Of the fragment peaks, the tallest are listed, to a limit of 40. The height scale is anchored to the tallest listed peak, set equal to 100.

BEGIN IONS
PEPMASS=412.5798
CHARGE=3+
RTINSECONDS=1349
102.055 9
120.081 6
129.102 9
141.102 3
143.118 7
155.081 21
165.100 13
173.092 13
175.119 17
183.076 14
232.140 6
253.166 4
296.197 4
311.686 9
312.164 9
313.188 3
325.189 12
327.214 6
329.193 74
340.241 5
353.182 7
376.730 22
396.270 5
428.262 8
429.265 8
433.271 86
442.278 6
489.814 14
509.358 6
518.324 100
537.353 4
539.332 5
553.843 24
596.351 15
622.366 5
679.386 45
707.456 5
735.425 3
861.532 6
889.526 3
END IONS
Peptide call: EAGLLRGPLPGR (confidence 0.99)
Modified residues: none | Elemental formula: C54H94N18O15 | Precursor error: +2.4 ppm | Backbone bonds with an ion: 11 of 11 | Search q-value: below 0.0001
Assignments: a1 102.06, int GP 155.08, y3(2+) 165.10, a2 173.09, y1 175.12, b2-H2O 183.08, y2 232.14, b6-H2O(2+) 311.69, y3-NH3 312.16, int LRG 327.21, y3 329.19, b4-H2O 353.18, y7(2+) 376.73, y8(2+) 433.27, y4 442.28, y9(2+) 489.81, y10(2+) 518.32, y5 539.33, y11(2+) 553.84, y6 596.35, b6-H2O 622.37, b7-H2O 679.39, y7-NH3 735.43, b9-H2O 889.53

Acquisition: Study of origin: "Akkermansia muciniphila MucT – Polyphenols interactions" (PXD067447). The sample analysed here came from Akkermansia muciniphila ATCC BAA-835. Recorded for this sample: strain: MucT (ATCC BAA-835); material: cells; medium: basal medium; treatment: vehicle control; time: 21 h. Proteolytic enzyme: trypsin. Instrument used: Orbitrap Exploris 480. Fragmentation used: HCD.